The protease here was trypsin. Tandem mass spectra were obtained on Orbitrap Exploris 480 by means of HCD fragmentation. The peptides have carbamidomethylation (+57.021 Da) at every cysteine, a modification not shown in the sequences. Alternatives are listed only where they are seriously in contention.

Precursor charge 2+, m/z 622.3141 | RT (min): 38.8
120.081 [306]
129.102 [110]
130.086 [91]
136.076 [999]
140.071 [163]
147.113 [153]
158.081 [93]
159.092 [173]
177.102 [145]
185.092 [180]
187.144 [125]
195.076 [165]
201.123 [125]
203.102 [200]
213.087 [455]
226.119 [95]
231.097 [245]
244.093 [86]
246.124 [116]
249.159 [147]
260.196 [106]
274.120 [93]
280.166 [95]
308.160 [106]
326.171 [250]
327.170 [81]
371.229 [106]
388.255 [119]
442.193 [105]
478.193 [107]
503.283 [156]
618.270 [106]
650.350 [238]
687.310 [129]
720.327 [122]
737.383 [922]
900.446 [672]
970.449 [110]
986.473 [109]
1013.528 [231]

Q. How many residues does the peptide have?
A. 10 residues.

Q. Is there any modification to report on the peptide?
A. No modification to report.

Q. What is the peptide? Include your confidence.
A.
- ETLYSFDQLK | almost certain

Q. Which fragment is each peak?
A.
* 147.11 = y1
* 260.20 = y2
* 388.26 = y3
* 503.28 = y4
* 650.35 = y5
* 737.38 = y6
* 900.45 = y7
* 1013.53 = y8
* 231.10 = b2
* 129.10 = y1-H2O
* 130.09 = y1-NH3
* 371.23 = y3-NH3
* 213.09 = b2-H2O
* 326.17 = b3-H2O
* 203.10 = a2
* 244.09 = int. DQ
* 478.19 = int. SFDQ
* 120.08 = imm. F
* 136.08 = imm. Y